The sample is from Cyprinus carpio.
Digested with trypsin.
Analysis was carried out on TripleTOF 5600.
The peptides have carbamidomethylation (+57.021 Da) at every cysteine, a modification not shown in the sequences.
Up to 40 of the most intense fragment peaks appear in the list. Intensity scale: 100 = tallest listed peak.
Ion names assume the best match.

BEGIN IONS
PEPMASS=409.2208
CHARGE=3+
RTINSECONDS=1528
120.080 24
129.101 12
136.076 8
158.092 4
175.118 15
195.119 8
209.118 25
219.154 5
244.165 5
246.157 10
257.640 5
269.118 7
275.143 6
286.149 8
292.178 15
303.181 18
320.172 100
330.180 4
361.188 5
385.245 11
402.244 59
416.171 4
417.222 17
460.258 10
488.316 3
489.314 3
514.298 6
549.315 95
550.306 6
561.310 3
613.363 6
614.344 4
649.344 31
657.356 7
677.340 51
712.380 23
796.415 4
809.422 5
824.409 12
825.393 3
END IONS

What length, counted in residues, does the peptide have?
Peptide length = 9 residues.

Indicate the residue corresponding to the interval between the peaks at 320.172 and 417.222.
The gap is 97.050, which matches proline (P), residue mass 97.053.

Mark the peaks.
[(320.172, "b(2)+"), (549.315, "y(4)+"), (402.244, "y(3)+"), (677.340, "b(5)+"), (649.344, "a(5)+"), (209.118, "b(3)++"), (120.080, "Imm-F"), (712.380, "y(5)+"), (303.181, "y(2)+"), (417.222, "b(3)+"), (175.118, "y(1)+"), (292.178, "a(2)+"), (824.409, "b(6)+"), (136.076, "Imm-Y"), (286.149, "y(2)-NH3+"), (257.640, "b(4)++"), (809.422, "y(6)+"), (158.092, "y(1)-NH3+"), (796.415, "a(6)+")]

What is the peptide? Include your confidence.
1) RYPPYFVQR (prob. 99%)

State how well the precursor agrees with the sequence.
With a calculated m/z of 409.2207, the error comes to +0.2 ppm.

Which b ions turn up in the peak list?
b2, b3, b4, b5 and b6.

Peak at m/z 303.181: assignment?
m/z 303.181 is due to y(2)+, that is, the last 2 residues (QR), charge 1+.

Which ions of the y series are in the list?
y1, y2, y3, y4, y5 and y6.